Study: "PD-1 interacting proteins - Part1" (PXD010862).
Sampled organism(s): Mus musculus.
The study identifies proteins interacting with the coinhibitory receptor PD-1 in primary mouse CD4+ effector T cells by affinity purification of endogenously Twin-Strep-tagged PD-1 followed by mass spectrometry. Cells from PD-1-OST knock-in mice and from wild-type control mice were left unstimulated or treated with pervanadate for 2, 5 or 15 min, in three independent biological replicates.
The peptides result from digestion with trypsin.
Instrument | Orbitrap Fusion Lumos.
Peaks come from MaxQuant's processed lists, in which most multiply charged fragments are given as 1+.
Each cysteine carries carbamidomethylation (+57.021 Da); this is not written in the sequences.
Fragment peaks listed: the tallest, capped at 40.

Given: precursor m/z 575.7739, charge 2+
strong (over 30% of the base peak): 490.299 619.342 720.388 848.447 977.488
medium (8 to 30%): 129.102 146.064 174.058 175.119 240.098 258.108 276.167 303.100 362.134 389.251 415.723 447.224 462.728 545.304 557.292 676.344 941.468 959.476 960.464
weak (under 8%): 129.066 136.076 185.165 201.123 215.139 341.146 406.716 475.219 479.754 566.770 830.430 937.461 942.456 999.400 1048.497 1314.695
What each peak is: 175.119 = y(1), 276.167 = y(2), 389.251 = y(3), 490.299 = y(4), 619.342 = y(5), 720.388 = y(6), 848.447 = y(7), 977.488 = y(8), 174.058 = b(1), 303.100 = b(2), 830.430 = y(7)-H2O, 415.723 = y(7)-H2O++, 959.476 = y(8)-H2O, 960.464 = y(8)-NH3, 146.064 = a(1), 566.770 = precursor-H2O++, 215.139 = int. TL, 240.098 = int. EQ-H2O, 258.108 = int. EQ
Possible identities: {"[Acetyl]-MEQTETLTR": "very strong"}
Modified residues: acetylation on the N-terminus | Elemental formula: C46H79N13O19S | Theoretical neutral mass: 1149.5336 Da | Error: -0.3 ppm | Share of listed intensity explained: 69% | Backbone bonds with an ion: 8 of 8 | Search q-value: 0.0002 | From protein: ArhGAP9 (Arhgap9, Q1HDU4) | Observed mass: 1149.533 Da